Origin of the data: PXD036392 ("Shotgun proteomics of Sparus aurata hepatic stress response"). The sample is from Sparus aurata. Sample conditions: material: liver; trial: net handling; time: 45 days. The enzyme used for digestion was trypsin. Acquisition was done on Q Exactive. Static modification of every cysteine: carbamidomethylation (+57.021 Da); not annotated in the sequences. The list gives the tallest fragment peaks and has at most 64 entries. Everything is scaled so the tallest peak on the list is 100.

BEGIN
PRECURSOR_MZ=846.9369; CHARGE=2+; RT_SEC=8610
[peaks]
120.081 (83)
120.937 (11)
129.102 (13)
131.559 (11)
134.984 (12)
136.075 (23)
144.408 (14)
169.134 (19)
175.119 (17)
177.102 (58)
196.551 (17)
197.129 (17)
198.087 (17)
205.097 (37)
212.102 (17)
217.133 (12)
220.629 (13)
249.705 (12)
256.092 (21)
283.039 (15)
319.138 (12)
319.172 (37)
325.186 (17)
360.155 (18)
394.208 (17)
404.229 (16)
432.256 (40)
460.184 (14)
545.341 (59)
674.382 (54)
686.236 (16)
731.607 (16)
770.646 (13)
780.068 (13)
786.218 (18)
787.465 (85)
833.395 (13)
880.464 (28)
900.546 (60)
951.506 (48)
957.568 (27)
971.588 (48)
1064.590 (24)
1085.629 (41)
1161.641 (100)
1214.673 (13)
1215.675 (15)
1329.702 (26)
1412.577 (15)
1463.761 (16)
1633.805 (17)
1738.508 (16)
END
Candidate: QTSTNPIASIFAWTR
Estimated probability: 90%
Modifications: none | Bonds covered: 6 of 14 | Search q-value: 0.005 | Protein match: isocitrate dehydrogenase (NADP(+)) (IDH2, A0A671WT70)
Peak assignments:
imm F 120.081
y1 175.119
b2-H2O 212.102
NPI internal 325.186
y7 880.464
y8 951.506
y9 1064.590
y10 1161.641
y13 1463.761
Probably mixed in: GFGTDENAIIELLGSR/2 at m/z 846.43, with b2 205.097, y3 319.172, y4 432.256, y5 545.341, y6 674.382, y7 787.465, y8 900.546, y9 971.588, y10 1085.629, y11 1214.673, y12 1329.702